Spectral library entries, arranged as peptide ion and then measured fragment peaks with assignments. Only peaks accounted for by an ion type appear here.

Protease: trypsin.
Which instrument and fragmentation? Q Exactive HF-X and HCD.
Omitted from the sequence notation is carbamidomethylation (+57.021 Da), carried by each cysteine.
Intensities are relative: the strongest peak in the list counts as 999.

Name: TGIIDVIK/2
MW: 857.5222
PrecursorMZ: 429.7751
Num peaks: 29
129.104 103 y1-H2O
130.088 104 y1-NH3
131.083 283 a2
143.120 169 int(GI-CO)
147.115 252 y1
159.079 415 b2
171.115 80 int(GI)
199.183 138 int(II-CO)
201.126 57 int(ID-CO)
215.106 38 int(DV)
227.179 69 int(II)
229.121 78 int(ID)
242.189 28 y2-H2O
244.169 31 a3
254.153 39 b3-H2O
260.200 240 y2
272.164 165 b3
284.201 41 int(GII)
328.191 280 int(IDV)
342.207 83 int(IID)
350.738 61 y6²⁺
359.270 173 y3
399.229 58 int(GIID)
420.771 46 precursor-H2O²⁺
441.277 142 int(IIDV)
474.298 359 y4
587.384 999 y5
700.470 369 y6
757.492 574 y7
Confidence: 99%

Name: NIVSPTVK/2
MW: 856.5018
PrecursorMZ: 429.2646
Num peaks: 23
129.104 33 y1-H2O
130.088 21 y1-NH3
147.115 43 y1
181.100 23 int(PT-H2O)
187.110 15 int(VS)
199.111 35 int(PT)
200.142 999 a2
228.138 162 b2
246.185 60 y2
268.133 24 int(SPT-H2O)
280.170 46 int(PTV-H2O)
286.144 15 int(SPT)
298.180 24 int(PTV)
310.180 25 b3-NH3
327.208 23 b3
347.235 24 y3
385.214 40 int(VSPT)
426.277 53 y4-H2O
444.288 284 y4
513.310 33 y5-H2O
531.321 267 y5
612.380 51 y6-H2O
630.391 587 y6
Confidence: 99%

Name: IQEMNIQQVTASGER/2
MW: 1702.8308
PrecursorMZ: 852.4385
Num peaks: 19
175.121 157 y1
225.127 200 b2-NH3
242.153 758 b2
258.112 162 int(QE)
361.189 141 y3
371.197 588 b3
448.221 259 y4
599.257 309 b5-NH3
616.284 166 b5
620.309 594 y6
719.379 353 y7
729.370 167 b6
847.439 467 y8
958.474 141 y9-NH3
975.499 999 y9
1088.583 312 y10
1202.630 454 y11
1333.671 303 y12
1462.714 470 y13
Confidence: 99%

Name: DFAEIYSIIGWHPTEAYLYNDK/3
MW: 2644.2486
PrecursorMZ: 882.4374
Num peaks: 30
110.073 119 immonium H
120.082 200 immonium F
129.104 107 y1-H2O
136.078 226 immonium Y
147.115 170 y1
201.090 352 int(AE)
235.111 999 a2
262.143 98 y2
263.106 808 b2
314.176 141 int(AEI)
334.144 595 b3
376.192 172 y3
381.172 122 int(GWH)
435.192 129 a4
463.188 609 b4
539.249 179 y4
576.271 133 b5
652.337 110 y5
675.828 121 y11²⁺
797.382 191 y13²⁺
853.925 216 y14²⁺
886.445 108 y7
910.465 93 y15²⁺
953.983 426 y16²⁺
1035.516 479 y17²⁺
1092.057 198 y18²⁺
1192.101 113 y20²⁺
1213.593 588 y10
1350.650 222 y11
1593.740 131 y13
Confidence: 99%